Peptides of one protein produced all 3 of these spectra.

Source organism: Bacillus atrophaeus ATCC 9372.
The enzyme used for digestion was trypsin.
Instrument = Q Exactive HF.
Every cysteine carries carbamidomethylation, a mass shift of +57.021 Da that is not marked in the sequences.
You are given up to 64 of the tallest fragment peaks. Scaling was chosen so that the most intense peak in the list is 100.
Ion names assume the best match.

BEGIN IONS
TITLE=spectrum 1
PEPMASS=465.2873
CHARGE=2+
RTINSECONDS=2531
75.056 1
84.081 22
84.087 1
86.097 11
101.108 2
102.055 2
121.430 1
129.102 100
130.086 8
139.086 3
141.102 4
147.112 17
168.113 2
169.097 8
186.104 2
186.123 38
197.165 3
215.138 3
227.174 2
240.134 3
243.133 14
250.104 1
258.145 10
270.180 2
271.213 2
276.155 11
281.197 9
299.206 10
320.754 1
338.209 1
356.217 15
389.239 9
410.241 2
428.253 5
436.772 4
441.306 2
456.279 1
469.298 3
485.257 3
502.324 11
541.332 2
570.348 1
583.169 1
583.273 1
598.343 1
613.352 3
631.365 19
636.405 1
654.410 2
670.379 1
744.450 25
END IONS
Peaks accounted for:
129.10,y1-H2O
186.12,b2
744.45,y6
84.08,Imm-K-NH3
631.37,y5
147.11,y1
356.22,int IEL
243.13,int IE
86.10,Imm-L/I
276.16,y2
502.32,y4
258.15,y2-H2O
299.21,b3
281.20,b3-H2O
389.24,y3
130.09,y1-NH3
169.10,b2-NH3
428.25,b4
436.77,y7 2+
613.35,y5-H2O
485.26,int ELLE
215.14,int IE-CO
469.30,int IELL
101.11,Imm-K
102.06,Imm-E
271.21,a3
541.33,b5
227.17,int LL
168.11,b2-H2O
654.41,b6
410.24,b4-H2O
338.21,int IEL-H2O
456.28,prec-H2O 2+
636.41,b6-H2O
Sequence: GKIELLEK
How sure: confident

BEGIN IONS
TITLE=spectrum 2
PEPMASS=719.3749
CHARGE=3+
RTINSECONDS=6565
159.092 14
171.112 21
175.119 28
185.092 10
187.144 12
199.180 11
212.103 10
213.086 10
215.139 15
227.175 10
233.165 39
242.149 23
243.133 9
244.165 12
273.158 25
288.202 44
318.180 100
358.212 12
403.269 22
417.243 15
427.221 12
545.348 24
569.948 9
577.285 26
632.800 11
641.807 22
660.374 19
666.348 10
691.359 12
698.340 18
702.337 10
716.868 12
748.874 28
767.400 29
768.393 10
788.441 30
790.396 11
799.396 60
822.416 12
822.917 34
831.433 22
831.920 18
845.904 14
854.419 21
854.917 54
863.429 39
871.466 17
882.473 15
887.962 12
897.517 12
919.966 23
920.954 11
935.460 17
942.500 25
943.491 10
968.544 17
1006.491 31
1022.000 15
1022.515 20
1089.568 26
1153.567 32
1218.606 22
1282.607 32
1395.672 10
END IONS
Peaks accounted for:
318.18,b3
799.40,y13 2+
854.92,y14-NH3 2+
288.20,y2
863.43,y14 2+
1282.61,y10
1153.57,y9
1006.49,y8
767.40,y13-CH4SO 2+
748.87,y12 2+
175.12,y1
577.29,y9 2+
1089.57,y9-CH4SO
942.50,y8-CH4SO
545.35,y4
919.97,y15 2+
242.15,int IQ
1218.61,y10-CH4SO
641.81,y10 2+
171.11,b2
854.42,y14-H2O 2+
660.37,b6
698.34,y11 2+
871.47,y7-CH4SO
935.46,y7
215.14,int TL
1022.00,y17 2+
417.24,y3
187.14,int TL-CO
790.40,y13-H2O 2+
632.80,y10-H2O 2+
666.35,y11-CH4SO 2+
1395.67,y11
243.13,int LE
Sequence: LGFIQTTLEFAM[Oxidation]QDKELR
How sure: confident

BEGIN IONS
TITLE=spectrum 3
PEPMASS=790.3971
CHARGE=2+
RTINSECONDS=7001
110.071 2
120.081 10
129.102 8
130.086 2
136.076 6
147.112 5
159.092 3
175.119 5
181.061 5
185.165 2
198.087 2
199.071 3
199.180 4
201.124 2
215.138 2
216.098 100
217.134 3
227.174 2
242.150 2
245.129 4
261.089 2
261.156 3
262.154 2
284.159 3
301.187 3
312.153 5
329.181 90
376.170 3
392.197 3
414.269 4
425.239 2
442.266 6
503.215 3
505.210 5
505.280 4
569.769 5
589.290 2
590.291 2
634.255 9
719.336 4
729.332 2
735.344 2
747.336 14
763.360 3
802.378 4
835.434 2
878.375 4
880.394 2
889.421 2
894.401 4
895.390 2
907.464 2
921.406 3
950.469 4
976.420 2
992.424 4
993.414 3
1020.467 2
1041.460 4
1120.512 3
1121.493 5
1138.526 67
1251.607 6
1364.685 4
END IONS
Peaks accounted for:
216.10,b2
329.18,b3
1138.53,y9
747.34,int PFMEEL
120.08,Imm-F
634.26,int PFMEE
129.10,y1-H2O
1251.61,y10
442.27,b4
147.11,y1
505.21,int PFME
1121.49,y9-NH3
312.15,b3-NH3
569.77,y9 2+
199.18,int LI-CO
1364.69,y11
245.13,int PF
414.27,a4
505.28,y4
894.40,y7
392.20,y3
199.07,b2-NH3
763.36,y6
217.13,int PF-CO
261.16,y2
1120.51,y9-H2O
301.19,a3
503.22,int MEEL
376.17,int PFM
242.15,int QL
130.09,y1-NH3
227.17,int LI
198.09,b2-H2O
261.09,int ME
425.24,b4-NH3
Sequence: SQLIPFMEELMNK
How sure: confident

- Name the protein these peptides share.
  UTP--glucose-1-phosphate uridylyltransferase (BATR1942_15735, A0ABM5M1Q4).

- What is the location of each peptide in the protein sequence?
  GKIELLEK (82-89), LGFIQTTLEFAMQDKELR (259-276), SQLIPFMEELMNK (277-289).

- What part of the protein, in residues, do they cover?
  That is 39 of 292 residues, so 13%.